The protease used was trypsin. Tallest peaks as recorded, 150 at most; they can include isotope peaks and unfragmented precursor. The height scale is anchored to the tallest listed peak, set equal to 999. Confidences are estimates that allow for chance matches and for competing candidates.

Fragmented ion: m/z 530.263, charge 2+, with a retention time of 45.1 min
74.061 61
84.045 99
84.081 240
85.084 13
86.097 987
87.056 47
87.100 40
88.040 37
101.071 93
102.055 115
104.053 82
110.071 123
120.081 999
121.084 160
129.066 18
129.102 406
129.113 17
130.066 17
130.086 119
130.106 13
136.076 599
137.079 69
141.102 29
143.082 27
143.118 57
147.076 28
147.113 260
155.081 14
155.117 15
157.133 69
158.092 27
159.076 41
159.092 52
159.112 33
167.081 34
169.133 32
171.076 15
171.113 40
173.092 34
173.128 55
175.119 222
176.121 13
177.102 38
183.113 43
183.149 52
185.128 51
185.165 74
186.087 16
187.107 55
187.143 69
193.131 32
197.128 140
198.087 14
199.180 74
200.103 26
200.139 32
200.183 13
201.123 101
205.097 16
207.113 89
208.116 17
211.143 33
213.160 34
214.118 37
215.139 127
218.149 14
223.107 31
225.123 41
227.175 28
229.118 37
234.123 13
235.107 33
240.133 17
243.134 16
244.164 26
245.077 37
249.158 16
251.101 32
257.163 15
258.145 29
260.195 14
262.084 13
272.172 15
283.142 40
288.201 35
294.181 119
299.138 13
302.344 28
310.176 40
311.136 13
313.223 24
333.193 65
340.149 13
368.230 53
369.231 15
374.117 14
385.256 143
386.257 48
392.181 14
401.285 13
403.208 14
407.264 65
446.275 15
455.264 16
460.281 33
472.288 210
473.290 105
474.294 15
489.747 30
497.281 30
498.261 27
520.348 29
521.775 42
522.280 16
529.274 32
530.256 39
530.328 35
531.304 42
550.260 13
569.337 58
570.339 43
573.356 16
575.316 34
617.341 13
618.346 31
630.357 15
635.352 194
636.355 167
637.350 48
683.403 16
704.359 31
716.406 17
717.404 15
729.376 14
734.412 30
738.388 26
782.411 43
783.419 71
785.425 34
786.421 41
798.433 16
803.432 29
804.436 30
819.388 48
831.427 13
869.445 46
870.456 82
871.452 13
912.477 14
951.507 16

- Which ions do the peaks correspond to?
  84.081 immonium K-NH3, 85.084 immonium K-NH3 isotope, 86.097 immonium L/I, 87.056 immonium N, 87.100 immonium L/I isotope, 88.040 immonium D, 104.053 immonium M, 120.081 immonium F, 121.084 immonium F isotope, 129.102 y1-H2O, 130.086 y1-NH3, 136.076 immonium Y, 137.079 immonium Y isotope, 147.113 y1, 198.087 b2-CH4SO, 262.084 b2, 294.181 y2, 392.181 int. DYI, 407.264 y3, 498.261 prec-CH4SO 2+, 520.348 y4, 798.433 y6, 912.477 y7

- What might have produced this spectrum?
  M[+15.9949]NDYILFK (0.99)

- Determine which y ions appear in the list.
  y1, y2, y3, y4, y6 and y7.

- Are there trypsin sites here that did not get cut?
  Missed sites: 0.

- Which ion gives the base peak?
  m/z 120.081 represents immonium F, namely the immonium ion of phenylalanine.